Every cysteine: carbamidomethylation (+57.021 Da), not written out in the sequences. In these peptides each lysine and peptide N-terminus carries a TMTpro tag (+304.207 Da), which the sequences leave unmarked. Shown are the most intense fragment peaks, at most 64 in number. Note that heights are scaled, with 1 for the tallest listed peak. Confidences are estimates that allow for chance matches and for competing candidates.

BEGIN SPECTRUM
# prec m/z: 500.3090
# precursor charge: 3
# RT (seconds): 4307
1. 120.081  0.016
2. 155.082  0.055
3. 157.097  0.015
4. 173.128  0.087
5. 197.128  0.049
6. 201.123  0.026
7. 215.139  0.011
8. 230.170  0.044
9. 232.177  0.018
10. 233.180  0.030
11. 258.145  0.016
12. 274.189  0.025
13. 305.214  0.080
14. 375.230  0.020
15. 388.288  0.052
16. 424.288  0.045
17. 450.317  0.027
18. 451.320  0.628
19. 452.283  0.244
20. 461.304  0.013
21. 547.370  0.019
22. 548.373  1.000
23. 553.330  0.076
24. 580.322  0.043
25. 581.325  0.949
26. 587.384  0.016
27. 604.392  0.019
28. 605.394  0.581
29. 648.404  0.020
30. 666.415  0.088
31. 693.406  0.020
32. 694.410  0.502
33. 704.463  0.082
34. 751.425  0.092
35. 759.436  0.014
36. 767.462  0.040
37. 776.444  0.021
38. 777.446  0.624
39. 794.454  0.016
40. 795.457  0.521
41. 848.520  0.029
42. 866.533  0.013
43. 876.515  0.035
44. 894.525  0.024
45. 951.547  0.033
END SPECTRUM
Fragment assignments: 451.320 is y1 | 548.373 is y2 | 605.394 is y3 | 704.463 is y4 | 452.283 is b1 | 581.325 is b2 | 694.410 is b3 | 795.457 is b4 | 894.525 is b5 | 951.547 is b6 | 587.384 is y3-H2O | 777.446 is b4-H2O | 876.515 is b5-H2O | 424.288 is a1 | 553.330 is a2 | 666.415 is a3 | 767.462 is a4 | 866.533 is a5 | 155.082 is int. GP | 157.097 is int. VG | 173.128 is int. TV-CO | 197.128 is int. IT-H2O | 201.123 is int. TV | 215.139 is int. IT | 258.145 is int. TVG | 120.081 is F immonium | 305.214 is intact tag
Shortlist:
1) FEITVGPK, probability 0.99
Elemental formula: C58[13C]14H117N11[15N]4O18 | Calculated mass: 1497.9052 Da | Matched intensity: 92% | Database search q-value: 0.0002 | Precursor neutral mass: 1497.905 Da

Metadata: Sample: Rattus norvegicus. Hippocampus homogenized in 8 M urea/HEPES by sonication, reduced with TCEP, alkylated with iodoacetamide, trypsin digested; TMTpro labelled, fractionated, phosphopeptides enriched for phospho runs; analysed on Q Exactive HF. Conditions of this sample: material: hippocampus; time: aged (70 weeks old at start); tmt mix: ethanol gavage and water gavage rats; fraction: 12. The protease here was trypsin. The instrument used was Q Exactive HF.